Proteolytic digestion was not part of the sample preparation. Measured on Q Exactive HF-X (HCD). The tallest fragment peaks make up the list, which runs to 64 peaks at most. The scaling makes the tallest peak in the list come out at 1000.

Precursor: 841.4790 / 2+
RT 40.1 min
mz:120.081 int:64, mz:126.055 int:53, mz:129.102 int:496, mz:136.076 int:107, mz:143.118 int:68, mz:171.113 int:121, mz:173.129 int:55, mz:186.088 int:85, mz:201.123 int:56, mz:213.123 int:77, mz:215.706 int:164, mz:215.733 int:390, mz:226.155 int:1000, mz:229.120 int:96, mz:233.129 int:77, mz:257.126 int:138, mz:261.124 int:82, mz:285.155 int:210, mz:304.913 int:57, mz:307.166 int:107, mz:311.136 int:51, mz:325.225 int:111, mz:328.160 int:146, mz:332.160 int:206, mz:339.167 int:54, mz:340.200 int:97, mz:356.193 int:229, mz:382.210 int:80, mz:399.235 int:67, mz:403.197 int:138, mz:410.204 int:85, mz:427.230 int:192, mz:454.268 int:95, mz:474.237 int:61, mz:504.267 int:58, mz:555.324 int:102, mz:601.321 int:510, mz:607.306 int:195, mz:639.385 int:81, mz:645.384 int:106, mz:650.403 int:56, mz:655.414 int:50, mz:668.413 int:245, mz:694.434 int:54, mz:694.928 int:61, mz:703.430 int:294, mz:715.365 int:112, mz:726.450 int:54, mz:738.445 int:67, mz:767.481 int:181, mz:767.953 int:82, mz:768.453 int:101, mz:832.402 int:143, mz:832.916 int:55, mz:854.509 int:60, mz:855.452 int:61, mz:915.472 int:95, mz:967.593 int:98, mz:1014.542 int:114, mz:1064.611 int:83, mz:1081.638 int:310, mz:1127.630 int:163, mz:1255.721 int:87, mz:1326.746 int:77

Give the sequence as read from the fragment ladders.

Precursor m/z 841.4790, charge 2+, neutral mass 1680.943 Da.

y ladder (C-terminus first), start = water + proton (19.018):
y? 504.267: +485.249 = an unread stretch
y? 601.321: +97.054 = P
y? 715.365: +114.044 = N
y? 915.472: +200.107 = a gap (could be L/I + S, or T + V, in either order)
y? 1014.542: +99.070 = V
y? 1127.630: +113.088 = L/I
y? 1255.721: +128.091 = K
y? 1326.746: +71.025 = A
The whole peptide (MH+) lies 355.20 above the last y ion, matching an unread stretch

b series, read from the N-terminus, beginning at a proton (1.007):
b2 171.113: +170.106 = a gap (could be A + V, or G + L/I, in either order)
b3 285.155: +114.042 = N
b4 356.193: +71.038 = A
b5 427.230: +71.037 = A
b6 555.324: +128.094 = K
b7 668.413: +113.089 = L/I
b8 767.481: +99.068 = V
b9 854.509: +87.028 = S
b10 967.593: +113.084 = L/I
b11 1081.638: +114.045 = N

From these steps alone: {170.106}NAAKLVSLNP{485.249}. Mass does not tell L from I, so L stands for either.

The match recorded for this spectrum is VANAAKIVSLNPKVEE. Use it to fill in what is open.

170.106: VA, 170.106 by calculation
485.249: KVEE, 485.249 by calculation
Its calculated mass is 1680.941 Da, and the precursor gives 1680.943.

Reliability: 99%
Peak assignments: 143.118 (a2) | 171.113 (b2) | 173.129 (int(SL-CO)) | 186.088 (int(AN)) | 201.123 (int(SL)) | 226.155 (int(PK)) | 229.120 (int(VE)) | 257.126 (int(ANA)) | 285.155 (b3) | 325.225 (int(PKV)) | 328.160 (int(ANAA)) | 339.167 (b4-NH3) | 340.200 (int(NPK)) | 356.193 (b4) | 399.235 (a5) | 410.204 (b5-NH3) | 427.230 (b5) | 454.268 (int(PKVE)) | 504.267 (y4) | 555.324 (b6) | 601.321 (y5) | 645.384 (b13-NH3^2) | 650.403 (b7-H2O) | 668.413 (b7) | 694.434 (b14-H2O^2) | 703.430 (b14^2) | 715.365 (y6) | 767.481 (b8) | 767.953 (b15^2) | 768.453 (b15^2 iso1) | 854.509 (b9) | 915.472 (y8) | 967.593 (b10) | 1014.542 (y9) | 1064.611 (b11-NH3) | 1081.638 (b11) | 1127.630 (y10) | 1255.721 (y11) | 1326.746 (y12)